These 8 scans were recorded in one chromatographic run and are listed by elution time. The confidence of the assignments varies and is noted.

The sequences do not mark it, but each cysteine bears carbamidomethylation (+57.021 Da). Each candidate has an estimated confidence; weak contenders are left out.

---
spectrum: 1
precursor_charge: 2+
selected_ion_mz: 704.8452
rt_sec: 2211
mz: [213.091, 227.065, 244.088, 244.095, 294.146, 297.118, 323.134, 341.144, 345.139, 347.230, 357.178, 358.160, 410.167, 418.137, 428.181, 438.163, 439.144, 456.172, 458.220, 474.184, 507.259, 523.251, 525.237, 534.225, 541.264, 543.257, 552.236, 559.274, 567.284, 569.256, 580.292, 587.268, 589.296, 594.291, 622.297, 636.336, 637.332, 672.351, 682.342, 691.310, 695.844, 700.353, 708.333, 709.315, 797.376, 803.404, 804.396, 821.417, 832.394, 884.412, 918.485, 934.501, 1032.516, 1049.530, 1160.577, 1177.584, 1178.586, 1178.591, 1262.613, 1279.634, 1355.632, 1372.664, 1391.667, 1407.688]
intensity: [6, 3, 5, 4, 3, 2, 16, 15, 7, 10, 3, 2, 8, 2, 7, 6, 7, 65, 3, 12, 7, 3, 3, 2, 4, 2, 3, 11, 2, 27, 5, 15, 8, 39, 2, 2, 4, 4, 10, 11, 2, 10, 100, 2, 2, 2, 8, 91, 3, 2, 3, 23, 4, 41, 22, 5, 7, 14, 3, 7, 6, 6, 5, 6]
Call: no confident match
Some peaks fit a peptide that may have been co-isolated: ETQDLLNSCTVK, 2+, precursor 704.34. Ions: y3 347.230, b4 474.184, y4 507.259, b5 587.268, y5 594.291, b6 700.353, y6 708.333, y7 821.417, y8 934.501, y9 1049.530, y10 1177.584

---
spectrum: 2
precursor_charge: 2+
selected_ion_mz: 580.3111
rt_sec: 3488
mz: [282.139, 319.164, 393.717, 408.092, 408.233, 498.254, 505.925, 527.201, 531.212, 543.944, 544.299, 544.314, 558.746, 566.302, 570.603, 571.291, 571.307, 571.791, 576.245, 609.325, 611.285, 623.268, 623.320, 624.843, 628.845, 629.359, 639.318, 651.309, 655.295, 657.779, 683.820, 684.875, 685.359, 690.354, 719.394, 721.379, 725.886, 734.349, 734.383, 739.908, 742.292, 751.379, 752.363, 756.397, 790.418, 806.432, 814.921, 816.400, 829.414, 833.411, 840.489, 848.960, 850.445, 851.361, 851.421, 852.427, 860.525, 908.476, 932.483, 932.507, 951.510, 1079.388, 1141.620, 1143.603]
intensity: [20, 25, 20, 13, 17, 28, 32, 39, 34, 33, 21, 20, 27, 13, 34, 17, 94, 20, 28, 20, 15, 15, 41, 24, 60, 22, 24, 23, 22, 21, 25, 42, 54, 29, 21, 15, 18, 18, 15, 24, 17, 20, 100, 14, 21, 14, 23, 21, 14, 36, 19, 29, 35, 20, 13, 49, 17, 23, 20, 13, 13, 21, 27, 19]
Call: unidentified

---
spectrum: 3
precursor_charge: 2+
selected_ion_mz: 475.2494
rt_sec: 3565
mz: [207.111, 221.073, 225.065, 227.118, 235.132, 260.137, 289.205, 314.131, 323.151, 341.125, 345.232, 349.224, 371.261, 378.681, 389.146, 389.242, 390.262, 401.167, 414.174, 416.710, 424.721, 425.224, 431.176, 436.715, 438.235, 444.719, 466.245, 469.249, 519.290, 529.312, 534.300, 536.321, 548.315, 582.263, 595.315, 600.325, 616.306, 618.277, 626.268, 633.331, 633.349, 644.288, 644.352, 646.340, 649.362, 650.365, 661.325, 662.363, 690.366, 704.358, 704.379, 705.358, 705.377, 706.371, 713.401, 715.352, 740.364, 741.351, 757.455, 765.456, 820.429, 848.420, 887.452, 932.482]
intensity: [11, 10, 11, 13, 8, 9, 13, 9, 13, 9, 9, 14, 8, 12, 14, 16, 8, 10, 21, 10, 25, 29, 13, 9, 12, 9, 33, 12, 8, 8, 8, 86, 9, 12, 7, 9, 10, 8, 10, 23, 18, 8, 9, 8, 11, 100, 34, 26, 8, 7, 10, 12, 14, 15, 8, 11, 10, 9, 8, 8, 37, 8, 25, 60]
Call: no confident match

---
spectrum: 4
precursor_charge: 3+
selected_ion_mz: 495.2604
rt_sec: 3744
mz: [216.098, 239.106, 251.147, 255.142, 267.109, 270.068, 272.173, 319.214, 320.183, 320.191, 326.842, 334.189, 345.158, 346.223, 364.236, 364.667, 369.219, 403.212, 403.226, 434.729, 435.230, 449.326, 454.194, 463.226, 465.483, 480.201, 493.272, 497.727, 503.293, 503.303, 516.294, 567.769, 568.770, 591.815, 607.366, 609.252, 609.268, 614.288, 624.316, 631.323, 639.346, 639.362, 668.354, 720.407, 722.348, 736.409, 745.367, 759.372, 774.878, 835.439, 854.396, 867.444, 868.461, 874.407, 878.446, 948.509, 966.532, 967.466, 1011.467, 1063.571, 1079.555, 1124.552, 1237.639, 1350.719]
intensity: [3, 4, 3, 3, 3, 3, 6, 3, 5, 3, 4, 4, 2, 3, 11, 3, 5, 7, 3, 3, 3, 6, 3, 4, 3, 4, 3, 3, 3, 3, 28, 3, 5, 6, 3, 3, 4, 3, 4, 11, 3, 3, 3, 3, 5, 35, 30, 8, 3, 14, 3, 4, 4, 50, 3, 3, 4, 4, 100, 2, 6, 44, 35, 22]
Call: no confident match
Some peaks fit a peptide that may have been co-isolated: MLILHENDLMPR, 3+, precursor 494.59. Ions: y2 272.173, y3 403.212, y4 516.294, y5 631.323, y6 745.367, y7 874.407, y8 1011.467, b9 1079.555, y9 1124.552, y10 1237.639, y11 1350.719

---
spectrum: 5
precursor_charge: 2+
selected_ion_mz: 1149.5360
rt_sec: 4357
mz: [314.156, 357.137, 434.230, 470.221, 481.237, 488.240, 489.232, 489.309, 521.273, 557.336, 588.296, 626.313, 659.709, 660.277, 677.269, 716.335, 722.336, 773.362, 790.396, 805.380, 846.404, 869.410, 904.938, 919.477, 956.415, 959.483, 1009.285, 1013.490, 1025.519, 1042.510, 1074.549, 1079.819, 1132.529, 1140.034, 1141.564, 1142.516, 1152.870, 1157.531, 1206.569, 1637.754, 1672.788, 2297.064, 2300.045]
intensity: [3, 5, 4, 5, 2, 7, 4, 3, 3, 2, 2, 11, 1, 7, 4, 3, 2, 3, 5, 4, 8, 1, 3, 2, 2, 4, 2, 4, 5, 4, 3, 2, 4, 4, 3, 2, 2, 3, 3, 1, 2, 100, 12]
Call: not identified

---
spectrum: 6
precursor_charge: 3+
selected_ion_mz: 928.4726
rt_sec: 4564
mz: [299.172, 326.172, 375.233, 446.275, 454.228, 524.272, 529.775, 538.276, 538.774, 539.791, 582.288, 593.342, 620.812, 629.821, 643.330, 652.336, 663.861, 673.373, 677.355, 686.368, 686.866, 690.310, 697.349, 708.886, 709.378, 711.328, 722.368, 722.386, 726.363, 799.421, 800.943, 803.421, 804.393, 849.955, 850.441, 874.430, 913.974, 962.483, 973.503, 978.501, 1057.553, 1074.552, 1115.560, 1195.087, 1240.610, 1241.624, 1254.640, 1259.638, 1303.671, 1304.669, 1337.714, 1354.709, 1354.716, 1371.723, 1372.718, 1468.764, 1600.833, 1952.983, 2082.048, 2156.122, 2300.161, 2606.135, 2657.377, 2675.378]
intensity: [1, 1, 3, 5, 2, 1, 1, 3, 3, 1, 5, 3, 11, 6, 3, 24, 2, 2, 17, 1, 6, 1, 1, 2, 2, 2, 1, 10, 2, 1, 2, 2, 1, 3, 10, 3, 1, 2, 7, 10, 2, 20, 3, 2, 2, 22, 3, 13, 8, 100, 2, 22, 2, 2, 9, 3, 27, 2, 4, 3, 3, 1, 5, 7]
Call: unknown

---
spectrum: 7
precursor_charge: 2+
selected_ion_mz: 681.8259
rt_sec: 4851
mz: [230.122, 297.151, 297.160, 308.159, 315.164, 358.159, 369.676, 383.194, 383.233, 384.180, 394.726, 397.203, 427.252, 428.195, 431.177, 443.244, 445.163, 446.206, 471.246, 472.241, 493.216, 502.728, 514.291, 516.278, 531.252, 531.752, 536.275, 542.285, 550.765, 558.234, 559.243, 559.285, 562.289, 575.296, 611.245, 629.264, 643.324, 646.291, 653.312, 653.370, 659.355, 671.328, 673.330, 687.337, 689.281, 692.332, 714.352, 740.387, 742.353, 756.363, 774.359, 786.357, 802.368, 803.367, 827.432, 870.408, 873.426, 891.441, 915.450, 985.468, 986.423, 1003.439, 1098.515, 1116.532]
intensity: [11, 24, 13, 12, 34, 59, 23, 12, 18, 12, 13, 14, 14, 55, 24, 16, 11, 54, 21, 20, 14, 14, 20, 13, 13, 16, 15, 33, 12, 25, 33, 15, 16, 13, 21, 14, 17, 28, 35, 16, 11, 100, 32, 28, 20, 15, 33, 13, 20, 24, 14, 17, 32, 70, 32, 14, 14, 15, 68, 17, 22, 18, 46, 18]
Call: unassigned

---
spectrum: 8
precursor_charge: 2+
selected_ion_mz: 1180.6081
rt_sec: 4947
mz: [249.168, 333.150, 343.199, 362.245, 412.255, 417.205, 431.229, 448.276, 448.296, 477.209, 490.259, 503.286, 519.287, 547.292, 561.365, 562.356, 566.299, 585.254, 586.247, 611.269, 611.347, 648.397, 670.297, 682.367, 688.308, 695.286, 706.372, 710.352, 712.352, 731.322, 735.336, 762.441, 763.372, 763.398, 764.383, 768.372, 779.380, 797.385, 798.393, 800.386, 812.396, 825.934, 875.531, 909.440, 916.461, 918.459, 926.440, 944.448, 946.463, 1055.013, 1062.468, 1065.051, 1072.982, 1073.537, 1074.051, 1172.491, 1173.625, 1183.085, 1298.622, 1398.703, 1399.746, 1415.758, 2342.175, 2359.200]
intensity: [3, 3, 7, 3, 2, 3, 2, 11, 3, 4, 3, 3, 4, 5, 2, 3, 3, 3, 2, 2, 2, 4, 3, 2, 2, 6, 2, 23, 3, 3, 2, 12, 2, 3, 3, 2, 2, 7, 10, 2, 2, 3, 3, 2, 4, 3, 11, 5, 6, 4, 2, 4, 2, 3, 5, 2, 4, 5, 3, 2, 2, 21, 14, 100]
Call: unknown
Some peaks fit a peptide that may have been co-isolated: TIQFGYSFPQEWINSISLTK, 2+, precursor 1180.10. Ions: b3 343.199, y4 448.276, b5 547.292, y6 648.397, b6 710.352, b7 797.385, b8 944.448, y12 1415.758

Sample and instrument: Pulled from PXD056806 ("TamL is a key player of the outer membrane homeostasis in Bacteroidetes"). Species of origin: Flavobacterium johnsoniae. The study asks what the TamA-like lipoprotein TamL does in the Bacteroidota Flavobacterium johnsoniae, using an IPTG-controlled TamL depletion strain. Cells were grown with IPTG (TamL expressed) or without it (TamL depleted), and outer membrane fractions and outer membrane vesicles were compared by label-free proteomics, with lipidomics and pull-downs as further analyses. The digest was prepared with trypsin. Tandem mass spectra were obtained on timsTOF Pro.